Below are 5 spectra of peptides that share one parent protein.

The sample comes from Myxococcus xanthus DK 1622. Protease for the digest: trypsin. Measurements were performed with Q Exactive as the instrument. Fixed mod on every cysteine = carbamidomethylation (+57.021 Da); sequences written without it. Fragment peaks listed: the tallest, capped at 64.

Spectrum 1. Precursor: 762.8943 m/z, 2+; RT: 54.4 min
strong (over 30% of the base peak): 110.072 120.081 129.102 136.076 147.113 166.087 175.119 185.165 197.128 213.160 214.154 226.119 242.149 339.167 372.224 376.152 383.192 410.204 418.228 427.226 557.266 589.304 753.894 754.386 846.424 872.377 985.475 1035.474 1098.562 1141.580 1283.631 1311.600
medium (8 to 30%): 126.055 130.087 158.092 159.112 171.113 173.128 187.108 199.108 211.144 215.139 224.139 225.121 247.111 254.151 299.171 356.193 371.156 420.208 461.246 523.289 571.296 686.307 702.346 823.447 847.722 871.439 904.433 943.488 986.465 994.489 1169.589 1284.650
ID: QLNALLWEHSADK
ID confidence: 99%
Annotation: {"immonium H": 110.072, "y1-H2O+": 129.102, "y1-NH3+": 130.087, "y1+": 147.113, "a2+": 214.154, "b2-H2O+": 224.139, "b2-NH3+": 225.121, "b2+": 242.149, "int. LNA": 299.171, "b3-NH3+": 339.167, "b3+": 356.193, "b4-NH3+": 410.204, "y4+": 420.208, "b4+": 427.226, "b5-NH3+": 523.289, "y5+": 557.266, "y6+": 686.307, "prec-H2O++": 753.894, "prec-NH3++": 754.386, "y7+": 872.377, "y8+": 985.475, "y9+": 1098.562, "y10+": 1169.589, "y11+": 1283.631}

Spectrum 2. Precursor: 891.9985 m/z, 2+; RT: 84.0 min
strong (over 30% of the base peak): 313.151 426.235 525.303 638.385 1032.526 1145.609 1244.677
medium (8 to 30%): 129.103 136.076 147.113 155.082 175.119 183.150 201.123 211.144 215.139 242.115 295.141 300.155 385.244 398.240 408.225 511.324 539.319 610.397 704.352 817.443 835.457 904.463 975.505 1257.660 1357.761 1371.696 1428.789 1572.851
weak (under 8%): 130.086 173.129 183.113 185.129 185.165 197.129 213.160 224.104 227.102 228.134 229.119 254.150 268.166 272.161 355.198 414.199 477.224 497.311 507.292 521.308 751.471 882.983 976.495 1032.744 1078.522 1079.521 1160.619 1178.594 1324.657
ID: LPGSAIVIGASIGGLCAAR
ID confidence: 99%
Annotation: {"int. PG": 155.082, "int. SI-CO": 173.129, "y1+": 175.119, "int. SI-H2O": 183.113, "a2+": 183.150, "int. AI": 185.129, "int. IV-CO": 185.165, "int. SI": 201.123, "b2+": 211.144, "int. IV": 213.160, "int. PGS-H2O": 224.104, "int. IGG": 228.134, "int. PGS": 242.115, "int. SAI-H2O": 254.150, "b3+": 268.166, "int. SAI": 272.161, "int. PGSA": 313.151, "b4+": 355.198, "a5+": 398.240, "b5-H2O+": 408.225, "b5+": 426.235, "y4+": 477.224, "a6+": 511.324, "b6-H2O+": 521.308, "int. PGSAIV": 525.303, "b6+": 539.319, "b7+": 638.385, "y7+": 704.352, "b8+": 751.471, "y18++": 835.457, "y9+": 904.463, "y10+": 975.505, "y11+": 1032.526, "y12+": 1145.609, "y13+": 1244.677, "y14+": 1357.761, "y15+": 1428.789, "y17+": 1572.851}

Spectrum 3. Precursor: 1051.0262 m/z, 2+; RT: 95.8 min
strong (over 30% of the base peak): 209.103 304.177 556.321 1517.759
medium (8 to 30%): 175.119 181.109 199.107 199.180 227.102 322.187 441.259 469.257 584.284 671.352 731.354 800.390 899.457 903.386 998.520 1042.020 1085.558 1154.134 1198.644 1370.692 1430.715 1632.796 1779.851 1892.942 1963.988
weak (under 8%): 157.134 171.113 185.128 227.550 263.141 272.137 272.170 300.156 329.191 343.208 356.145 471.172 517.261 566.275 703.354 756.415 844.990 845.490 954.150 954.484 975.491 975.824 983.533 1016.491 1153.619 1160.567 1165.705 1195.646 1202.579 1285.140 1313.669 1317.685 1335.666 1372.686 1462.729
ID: HALFDFGDLSVVEDGGLGPR
ID confidence: 99%
Annotation: {"int. AL-CO": 157.134, "int. GL": 171.113, "y1+": 175.119, "a2+": 181.109, "int. AL": 185.128, "b2+": 209.103, "y2+": 272.170, "b3-H2O+": 304.177, "b3+": 322.187, "y3+": 329.191, "a4+": 441.259, "b4+": 469.257, "y6+": 556.321, "b5-H2O+": 566.275, "b5+": 584.284, "y7+": 671.352, "a6+": 703.354, "b6+": 731.354, "y8+": 800.390, "y9+": 899.457, "y10+": 998.520, "b9+": 1016.491, "prec-H2O++": 1042.020, "y11+": 1085.558, "y12+": 1198.644, "b11+": 1202.579, "y13+": 1313.669, "y14+": 1370.692, "b13+": 1430.715, "y15+": 1517.759, "y16+": 1632.796, "y17+": 1779.851, "y18+": 1892.942, "y19+": 1963.988}

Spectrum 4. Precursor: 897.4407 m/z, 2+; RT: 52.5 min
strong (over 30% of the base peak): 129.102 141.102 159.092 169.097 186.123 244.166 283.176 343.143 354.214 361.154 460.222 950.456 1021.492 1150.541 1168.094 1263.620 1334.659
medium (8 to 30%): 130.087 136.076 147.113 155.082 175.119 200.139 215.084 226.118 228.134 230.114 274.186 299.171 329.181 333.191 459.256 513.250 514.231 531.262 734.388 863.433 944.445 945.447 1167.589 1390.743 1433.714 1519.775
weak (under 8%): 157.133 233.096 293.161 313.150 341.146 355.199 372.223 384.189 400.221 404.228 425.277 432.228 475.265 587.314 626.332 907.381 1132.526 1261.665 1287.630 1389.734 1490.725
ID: MTQVAIEASEFQSQPK
ID confidence: 99%
Annotation: {"y1-H2O+": 129.102, "y1-NH3+": 130.087, "y1+": 147.113, "int. QV-CO": 200.139, "b2-H2O+": 215.084, "int. QP": 226.118, "int. QV": 228.134, "int. TQ": 230.114, "b2+": 233.096, "y2+": 244.166, "int. QVA": 299.171, "int. SQP": 313.150, "int. TQV": 329.181, "b3-H2O+": 343.143, "y3-H2O+": 354.214, "y3-NH3+": 355.199, "b3+": 361.154, "y3+": 372.223, "int. TQVA": 400.221, "a4+": 432.228, "y4+": 459.256, "b4+": 460.222, "b5-H2O+": 513.250, "b5-NH3+": 514.231, "b5+": 531.262, "y5+": 587.314, "b6-H2O+": 626.332, "y6+": 734.388, "y7+": 863.433, "y8+": 950.456, "y9+": 1021.492, "y10-H2O+": 1132.526, "y10+": 1150.541, "y11+": 1263.620, "y12+": 1334.659, "y13+": 1433.714}

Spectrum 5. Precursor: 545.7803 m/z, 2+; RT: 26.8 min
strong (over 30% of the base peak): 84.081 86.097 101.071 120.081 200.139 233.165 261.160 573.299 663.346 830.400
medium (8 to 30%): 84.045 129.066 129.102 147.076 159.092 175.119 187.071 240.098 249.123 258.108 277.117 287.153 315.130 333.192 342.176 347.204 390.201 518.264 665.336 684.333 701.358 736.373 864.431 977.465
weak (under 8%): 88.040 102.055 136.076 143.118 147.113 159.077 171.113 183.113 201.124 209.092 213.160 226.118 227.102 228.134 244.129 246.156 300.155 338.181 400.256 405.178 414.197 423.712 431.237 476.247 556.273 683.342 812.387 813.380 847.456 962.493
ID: LFEQPETAR
ID confidence: 99%
Annotation: {"immonium E-H2O": 84.045, "immonium L/I": 86.097, "immonium Q": 101.071, "immonium E": 102.055, "immonium F": 120.081, "y1+": 175.119, "int. PE-H2O": 209.092, "int. QP": 226.118, "int. PE": 227.102, "a2+": 233.165, "int. EQ-H2O": 240.098, "y2+": 246.156, "int. FE-CO": 249.123, "int. EQ": 258.108, "b2+": 261.160, "int. FE": 277.117, "y5++": 287.153, "y6-H2O++": 342.176, "y3+": 347.204, "b3+": 390.201, "int. FEQ": 405.178, "y4+": 476.247, "b4+": 518.264, "y5-NH3+": 556.273, "y5+": 573.299, "y6-H2O+": 683.342, "y6-NH3+": 684.333, "y6+": 701.358, "y7-H2O+": 812.387, "y7-NH3+": 813.380, "y7+": 830.400, "y8+": 977.465}

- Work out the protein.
  FAD-binding domain protein (MXAN_4302, Q1D4E6).

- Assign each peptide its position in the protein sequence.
  LPGSAIVIGASIGGLCAAR (4-22), LFEQPETAR (209-217), QLNALLWEHSADK (720-732), MTQVAIEASEFQSQPK (733-748), HALFDFGDLSVVEDGGLGPR (812-831).

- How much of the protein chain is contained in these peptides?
  In residues: 77 of 847, or 9%.